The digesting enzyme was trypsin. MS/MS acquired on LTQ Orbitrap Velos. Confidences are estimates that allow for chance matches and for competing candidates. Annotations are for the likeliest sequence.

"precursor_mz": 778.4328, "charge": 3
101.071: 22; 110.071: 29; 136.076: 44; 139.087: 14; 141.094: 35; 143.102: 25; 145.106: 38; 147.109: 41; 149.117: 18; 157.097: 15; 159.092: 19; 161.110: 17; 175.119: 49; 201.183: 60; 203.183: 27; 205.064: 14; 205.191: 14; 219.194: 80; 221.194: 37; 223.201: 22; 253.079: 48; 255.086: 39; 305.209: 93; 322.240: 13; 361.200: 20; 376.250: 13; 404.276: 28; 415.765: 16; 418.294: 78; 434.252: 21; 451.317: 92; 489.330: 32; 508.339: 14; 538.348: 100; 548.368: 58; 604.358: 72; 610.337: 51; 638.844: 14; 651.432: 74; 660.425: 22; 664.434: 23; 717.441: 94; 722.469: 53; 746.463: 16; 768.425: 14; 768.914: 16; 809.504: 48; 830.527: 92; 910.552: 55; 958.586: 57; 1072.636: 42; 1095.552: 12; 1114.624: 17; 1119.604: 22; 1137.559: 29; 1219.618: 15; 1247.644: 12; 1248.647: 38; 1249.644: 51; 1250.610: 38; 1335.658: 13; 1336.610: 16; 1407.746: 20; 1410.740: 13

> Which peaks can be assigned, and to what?
451.317 (y1 +K[iTRAQ8plex]), 538.348 (y2 +S), 651.432 (y3 +L), 722.469 (y4 +A), 809.504 (y5 +S), 910.552 (y6 +T), 418.294 (b1 +[iTRAQ8plex]-L), 489.330 (b2 +A), 604.358 (b3 +D), 717.441 (b4 +L), 830.527 (b5 +L), 958.586 (b6 +Q), 1072.636 (b7 +N), 101.071 (Imm-Q), 305.209 (intact tag)

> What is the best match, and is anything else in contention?
[iTRAQ8plex]-LADLLQNM[Oxidation]GM[Oxidation]TSALSK[iTRAQ8plex]
Estimated confidence: good, 90%

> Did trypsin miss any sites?
Count: 0.

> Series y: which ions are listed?
y1, y2, y3, y4, y5 and y6.